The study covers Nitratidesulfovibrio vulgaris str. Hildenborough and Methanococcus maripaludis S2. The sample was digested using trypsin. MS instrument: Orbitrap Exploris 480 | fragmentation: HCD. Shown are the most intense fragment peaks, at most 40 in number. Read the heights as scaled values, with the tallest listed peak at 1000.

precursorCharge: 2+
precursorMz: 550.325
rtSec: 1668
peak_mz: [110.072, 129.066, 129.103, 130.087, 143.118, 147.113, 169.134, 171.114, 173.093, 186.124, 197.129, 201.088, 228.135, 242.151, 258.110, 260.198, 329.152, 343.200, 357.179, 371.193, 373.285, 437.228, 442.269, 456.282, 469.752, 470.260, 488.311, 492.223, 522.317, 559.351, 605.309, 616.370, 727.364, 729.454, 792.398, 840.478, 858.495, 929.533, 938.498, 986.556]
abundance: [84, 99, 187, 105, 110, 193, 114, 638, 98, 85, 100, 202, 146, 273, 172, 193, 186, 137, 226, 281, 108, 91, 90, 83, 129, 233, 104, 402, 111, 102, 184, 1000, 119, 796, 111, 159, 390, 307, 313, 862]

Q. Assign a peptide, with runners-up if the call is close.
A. LGAELGADIIK (99%)

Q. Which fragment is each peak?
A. 616.370 y_6 | 986.556 y_10 | 729.454 y_7 | 171.114 b_2 | 858.495 y_8 | 929.533 y_9 | 371.193 b_4 | 242.151 b_3 | 357.179 internal-LGAD | 201.088 internal-AE | 147.113 y_1 | 260.198 y_2 | 129.103 y_1-H2O | 258.110 internal-GAE | 343.200 a_4 | 727.364 b_8 | 143.118 a_2 | 373.285 y_3 | 130.087 y_1-NH3 | 488.311 y_4 | 559.351 y_5 | 129.066 internal-GA | 173.093 internal-AE-CO